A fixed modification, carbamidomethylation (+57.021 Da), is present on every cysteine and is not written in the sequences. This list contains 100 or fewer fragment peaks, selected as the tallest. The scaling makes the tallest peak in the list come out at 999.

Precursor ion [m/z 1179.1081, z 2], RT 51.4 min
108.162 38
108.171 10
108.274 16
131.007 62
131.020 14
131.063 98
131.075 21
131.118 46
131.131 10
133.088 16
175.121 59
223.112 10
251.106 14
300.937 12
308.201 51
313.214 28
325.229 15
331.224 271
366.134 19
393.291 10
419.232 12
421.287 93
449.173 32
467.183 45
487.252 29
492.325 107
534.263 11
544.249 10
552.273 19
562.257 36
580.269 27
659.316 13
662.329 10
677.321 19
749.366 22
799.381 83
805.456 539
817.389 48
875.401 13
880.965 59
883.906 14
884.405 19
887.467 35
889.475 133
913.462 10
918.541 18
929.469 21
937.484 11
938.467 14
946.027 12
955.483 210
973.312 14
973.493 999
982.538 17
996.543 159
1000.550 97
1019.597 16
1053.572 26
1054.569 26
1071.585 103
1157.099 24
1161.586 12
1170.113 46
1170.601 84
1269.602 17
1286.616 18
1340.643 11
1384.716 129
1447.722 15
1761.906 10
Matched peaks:
y1 175.121
y2 331.224
y9 973.493
y12 1286.616
y17 2+ 889.475
y19 2+ 996.543
b2 251.106
b3 366.134
b4 467.183
b5 580.269
b6 677.321
b8 887.467
b9 1000.550
b10 1071.585
b13 1384.716
y2-H2O 313.214
y9-H2O 955.483
y12-NH3 1269.602
y13-NH3 1340.643
y17-NH3 2+ 880.965
b4-H2O 449.173
b5-H2O 562.257
b6-H2O 659.316
b9-H2O 982.538
b10-H2O 1053.572
a2 223.112
a5 552.273
precursor-NH3 2+ 1170.601
int LPP 308.201
int LPPL 421.287
int PPLLA 492.325
b10-H2O M+1 1054.569
Hits:
- SYDTLPPLLAPTDPGSATNDRR (prob. 0.99)
Modifications: none; Theoretical neutral mass: 2356.1659 Da; Mass error: +15.2 ppm; Intensity explained: 68%; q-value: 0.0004

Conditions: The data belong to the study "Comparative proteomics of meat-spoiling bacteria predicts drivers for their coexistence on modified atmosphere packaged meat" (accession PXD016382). Conditions of this sample: material: bacterial cells; medium: meat simulation medium; time: exponential growth phase. Digested with trypsin. Peptides were fragmented with HCD and the spectra were recorded on Q Exactive HF-X.